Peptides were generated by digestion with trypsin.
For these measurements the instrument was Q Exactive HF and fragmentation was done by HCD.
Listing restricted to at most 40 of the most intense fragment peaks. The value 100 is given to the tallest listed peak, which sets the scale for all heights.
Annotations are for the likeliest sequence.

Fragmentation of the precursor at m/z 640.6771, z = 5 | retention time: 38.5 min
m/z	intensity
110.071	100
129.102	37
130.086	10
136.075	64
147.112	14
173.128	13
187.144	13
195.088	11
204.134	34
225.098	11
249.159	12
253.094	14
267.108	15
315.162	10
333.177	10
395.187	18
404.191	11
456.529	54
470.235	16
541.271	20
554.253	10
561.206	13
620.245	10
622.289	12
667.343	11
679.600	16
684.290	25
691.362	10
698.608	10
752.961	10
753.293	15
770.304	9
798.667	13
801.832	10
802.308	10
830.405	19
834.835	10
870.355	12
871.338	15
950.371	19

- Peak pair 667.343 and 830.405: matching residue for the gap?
  Difference 163.062, in line with tyrosine (Y) (residue mass 163.063).

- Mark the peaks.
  {"110.071": "imm. H", "129.102": "y1-H2O", "130.086": "y1-NH3", "136.075": "imm. Y", "147.112": "y1", "187.144": "a2", "195.088": "internal-GH", "204.134": "y2", "225.098": "internal-HS", "253.094": "internal-N(+0.98)H", "267.108": "internal-EH", "315.162": "y3-H2O", "333.177": "y3", "395.187": "y7-H2O++", "404.191": "y7++", "456.529": "y11+++", "470.235": "y4", "541.271": "y5", "554.253": "b5", "561.206": "internal-DC(+57.02)RE", "667.343": "b6", "679.600": "y17+++", "684.290": "y11++", "698.608": "y18+++", "752.961": "y19+++", "753.293": "y19+++ isotope", "830.405": "b7", "834.835": "y14++", "870.355": "y15++", "950.371": "y16++"}

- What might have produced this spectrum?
  LTN(+0.98)HSLYLYGHC(+57.02)AEGDC(+57.02)REDEHAHEGK
Match probability: 90%

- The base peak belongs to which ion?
  The m/z 110.071 peak is imm. H, meaning the immonium ion of histidine.

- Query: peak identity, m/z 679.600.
  The peak at m/z 679.600 is the ion y17+++, which here means the last 17 residues (HCAEGDCREDEHAHEGK), charge 3+.